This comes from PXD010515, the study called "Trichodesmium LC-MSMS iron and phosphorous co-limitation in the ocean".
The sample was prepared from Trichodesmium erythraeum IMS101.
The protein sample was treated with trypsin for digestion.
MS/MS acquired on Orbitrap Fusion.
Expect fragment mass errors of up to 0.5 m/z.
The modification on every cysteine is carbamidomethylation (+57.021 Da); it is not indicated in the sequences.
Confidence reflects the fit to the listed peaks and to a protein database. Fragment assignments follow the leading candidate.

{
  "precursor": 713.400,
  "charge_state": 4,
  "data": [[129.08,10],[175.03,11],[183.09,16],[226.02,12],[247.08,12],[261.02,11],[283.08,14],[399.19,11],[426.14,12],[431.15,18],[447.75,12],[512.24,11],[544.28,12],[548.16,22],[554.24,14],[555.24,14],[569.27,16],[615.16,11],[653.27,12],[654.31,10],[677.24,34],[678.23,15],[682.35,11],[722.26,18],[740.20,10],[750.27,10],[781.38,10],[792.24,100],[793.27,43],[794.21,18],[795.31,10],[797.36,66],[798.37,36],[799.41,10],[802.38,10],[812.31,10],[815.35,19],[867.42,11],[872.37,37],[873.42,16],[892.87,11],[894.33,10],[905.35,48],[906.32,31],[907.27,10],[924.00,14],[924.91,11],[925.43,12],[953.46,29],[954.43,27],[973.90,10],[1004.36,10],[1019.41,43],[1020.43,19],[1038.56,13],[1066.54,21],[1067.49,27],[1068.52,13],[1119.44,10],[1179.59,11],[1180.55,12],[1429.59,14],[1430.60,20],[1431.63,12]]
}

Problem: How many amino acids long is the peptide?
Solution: A total of 25 residues.

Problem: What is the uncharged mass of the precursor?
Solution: First m/z − 1.00728, then × 4: 2849.571 Da.

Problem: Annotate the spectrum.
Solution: 175.03 -> y1, 548.16 -> y4, 677.24 -> y5, 792.24 -> y6, 905.35 -> y7, 1004.36 -> y8, 1429.59 -> y12, 512.24 -> b4, 569.27 -> b5, 682.35 -> b6, 797.36 -> b7, 399.19 -> b7 2+, 953.46 -> b9, 1066.54 -> b10, 1179.59 -> b11, 867.42 -> b16 2+, 924.00 -> b17 2+, 925.43 -> a9, 1038.56 -> a10, 892.87 -> y15 2+ or b24 3+, 678.23 -> y5 iso1, 793.27 -> y6 iso1, 798.37 -> b7 iso1, 906.32 -> y7 iso1

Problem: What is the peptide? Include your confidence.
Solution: LRLEGIDVGLINKPTLNVIDEEMLR
Assignment confidence: 99%
Other candidates: none close

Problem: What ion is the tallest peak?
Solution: It is y6 at m/z 792.24: the last 6 residues (DEEMLR), charge 1+.

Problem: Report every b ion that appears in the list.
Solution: b4, b5, b6, b7, b9, b10, b11, b16 and b17.

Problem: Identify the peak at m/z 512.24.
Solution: m/z 512.24 is assigned as b4, that is, the first 4 residues (LRLE), charge 1+.